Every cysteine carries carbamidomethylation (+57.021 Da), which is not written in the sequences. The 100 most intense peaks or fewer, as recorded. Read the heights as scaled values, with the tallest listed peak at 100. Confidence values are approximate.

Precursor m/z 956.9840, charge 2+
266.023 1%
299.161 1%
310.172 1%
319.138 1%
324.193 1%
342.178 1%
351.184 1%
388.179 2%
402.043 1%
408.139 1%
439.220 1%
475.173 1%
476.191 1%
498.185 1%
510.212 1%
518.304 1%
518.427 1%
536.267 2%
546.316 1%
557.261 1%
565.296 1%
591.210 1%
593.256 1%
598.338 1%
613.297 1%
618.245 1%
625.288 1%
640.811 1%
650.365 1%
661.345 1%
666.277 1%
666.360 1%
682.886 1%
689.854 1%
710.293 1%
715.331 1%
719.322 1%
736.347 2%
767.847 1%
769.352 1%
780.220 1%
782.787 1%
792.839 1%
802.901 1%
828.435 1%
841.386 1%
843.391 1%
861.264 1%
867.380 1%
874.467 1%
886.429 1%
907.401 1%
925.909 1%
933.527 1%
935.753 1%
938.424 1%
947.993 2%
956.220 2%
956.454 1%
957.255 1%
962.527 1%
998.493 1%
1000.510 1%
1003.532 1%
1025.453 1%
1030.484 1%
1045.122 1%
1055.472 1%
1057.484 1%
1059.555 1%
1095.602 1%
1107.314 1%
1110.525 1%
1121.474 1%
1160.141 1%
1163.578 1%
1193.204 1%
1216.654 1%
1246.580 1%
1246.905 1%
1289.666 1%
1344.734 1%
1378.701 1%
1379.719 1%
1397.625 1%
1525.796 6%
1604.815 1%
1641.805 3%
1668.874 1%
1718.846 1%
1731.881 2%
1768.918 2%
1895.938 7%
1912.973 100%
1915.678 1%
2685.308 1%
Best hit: SGKDPNHFRPAGLPEKY (90%)
Modifications: none | Chemical formula: C86H129N25O25 | Calculated monoisotopic mass: 1911.9591 Da | Precursor mass error: -3.0 ppm | Explained intensity: 11% | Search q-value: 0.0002 | Order taken from the database: S1-G2, K3-D4, P5-H7, F8-R9, P10-L13
Assignments: 1525.80 (y13) | 536.27 (y4) | 736.35 (b7) | 1768.92 (y15) | 1731.88 (b16) | 388.18 (b4) | 947.99 (precursor-H2O++) | 310.17 (y2) | 874.47 (y8) | 1246.58 (b12-H2O) | 439.22 (y3)

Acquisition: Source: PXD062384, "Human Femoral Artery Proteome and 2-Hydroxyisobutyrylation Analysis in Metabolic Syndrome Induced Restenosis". The sample comes from Homo sapiens. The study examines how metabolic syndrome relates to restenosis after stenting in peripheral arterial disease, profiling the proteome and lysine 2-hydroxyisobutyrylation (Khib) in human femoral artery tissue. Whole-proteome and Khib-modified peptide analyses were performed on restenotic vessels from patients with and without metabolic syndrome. Peptides were generated by digestion with trypsin. The instrument used was timsTOF Pro. Peaks come from MaxQuant's processed lists, in which most multiply charged fragments are given as 1+.